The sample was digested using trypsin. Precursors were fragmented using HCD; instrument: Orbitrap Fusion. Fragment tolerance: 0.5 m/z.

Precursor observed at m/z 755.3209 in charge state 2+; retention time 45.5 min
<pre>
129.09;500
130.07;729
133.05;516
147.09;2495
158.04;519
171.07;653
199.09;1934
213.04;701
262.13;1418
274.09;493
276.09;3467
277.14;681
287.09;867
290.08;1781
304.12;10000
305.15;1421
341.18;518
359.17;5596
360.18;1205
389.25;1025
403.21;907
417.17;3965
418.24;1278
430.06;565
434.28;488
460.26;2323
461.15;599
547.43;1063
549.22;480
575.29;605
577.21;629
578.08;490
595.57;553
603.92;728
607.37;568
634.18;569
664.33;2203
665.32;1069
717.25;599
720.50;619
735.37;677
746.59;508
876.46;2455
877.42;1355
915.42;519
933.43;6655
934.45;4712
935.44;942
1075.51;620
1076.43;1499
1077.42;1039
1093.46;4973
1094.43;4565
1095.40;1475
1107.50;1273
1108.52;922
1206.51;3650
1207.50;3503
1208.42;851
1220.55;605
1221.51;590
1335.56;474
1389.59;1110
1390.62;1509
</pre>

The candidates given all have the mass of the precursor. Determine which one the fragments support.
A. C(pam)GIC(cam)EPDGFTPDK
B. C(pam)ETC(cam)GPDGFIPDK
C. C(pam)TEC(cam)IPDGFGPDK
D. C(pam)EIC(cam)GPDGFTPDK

The answer is D. Matched b and y fragment ions: 9 for A, 7 for B, 8 for C and 17 for D.

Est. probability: 0.90
Peak assignments: 129.09 y1-H2O, 130.07 y1-NH3, 147.09 y1 or a1, 262.13 y2, 276.09 a2, 287.09 b2-NH3, 304.12 b2, 341.18 y3-H2O, 359.17 y3, 360.18 y3 iso1, 389.25 a3, 417.17 b3, 418.24 b3 iso1, 460.26 y4, 461.15 y4 iso1, 547.43 y10^2, 549.22 a4, 577.21 b4, 603.92 y11^2, 607.37 y5, 634.18 b5, 664.33 y6, 665.32 y6 iso1, 876.46 y8, 877.42 y8 iso1, 915.42 y9-H2O, 933.43 y9, 934.45 y9 iso1, 1075.51 y10-H2O, 1076.43 y10-NH3, 1077.42 y10-NH3 iso1, 1093.46 y10, 1206.51 y11, 1207.50 y11 iso1, 1220.55 a11